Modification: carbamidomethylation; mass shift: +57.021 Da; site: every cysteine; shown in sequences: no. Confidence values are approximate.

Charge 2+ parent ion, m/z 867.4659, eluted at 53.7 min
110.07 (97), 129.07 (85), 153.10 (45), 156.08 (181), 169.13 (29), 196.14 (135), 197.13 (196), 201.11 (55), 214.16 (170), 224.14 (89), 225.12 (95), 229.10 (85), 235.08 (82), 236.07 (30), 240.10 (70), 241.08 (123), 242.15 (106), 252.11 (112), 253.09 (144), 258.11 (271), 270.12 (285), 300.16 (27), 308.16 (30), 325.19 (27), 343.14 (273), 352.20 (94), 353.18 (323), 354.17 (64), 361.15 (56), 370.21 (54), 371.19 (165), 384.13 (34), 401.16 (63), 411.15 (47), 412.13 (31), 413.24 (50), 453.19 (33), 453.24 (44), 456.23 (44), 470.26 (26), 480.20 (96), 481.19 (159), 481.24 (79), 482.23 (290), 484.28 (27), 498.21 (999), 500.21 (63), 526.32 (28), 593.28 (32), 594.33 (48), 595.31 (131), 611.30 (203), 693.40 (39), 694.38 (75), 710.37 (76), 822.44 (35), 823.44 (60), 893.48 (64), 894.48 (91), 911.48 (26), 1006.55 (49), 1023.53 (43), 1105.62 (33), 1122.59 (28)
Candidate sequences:
- QIQELVEAIVLPMNH: 99%
Formula: C77H128N20O23S
Precursor mass error: -0.5 ppm
Matched intensity: 79%
Backbone bonds with an ion: 11 of 14
Measured neutral mass: 1732.917 Da
Peak assignments: H immonium (110.07), y1 (156.08), internal PM-CO (201.11), a2 (214.16), b2-H2O (224.14), b2-NH3 (225.12), internal PM (229.10), internal QE-H2O (240.10), b2 (242.15), y2-H2O (252.11), y2-NH3 (253.09), internal QE (258.11), y2 (270.12), internal VEA (300.16), internal PMN (343.14), b3-H2O (352.20), b3-NH3 (353.18), b3 (370.21), internal IQE (371.19), y3-NH3 (384.13), y3 (401.16), internal LVEA (413.24), internal LPMN (456.23), internal QELV (470.26), y4-H2O (480.20), y4-NH3 (481.19), b4-H2O (481.24), b4-NH3 (482.23), y4 (498.21), b5-H2O (594.33), b5-NH3 (595.31), y5 (611.30), b6-NH3 (694.38), y6 (710.37), b7-H2O (822.44), b8-H2O (893.48), b8 (911.48), b9-H2O (1006.55), y9 (1023.53), b10-H2O (1105.62), y10 (1122.59)

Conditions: The sample was sourced from Homo sapiens. Fragmented by HCD.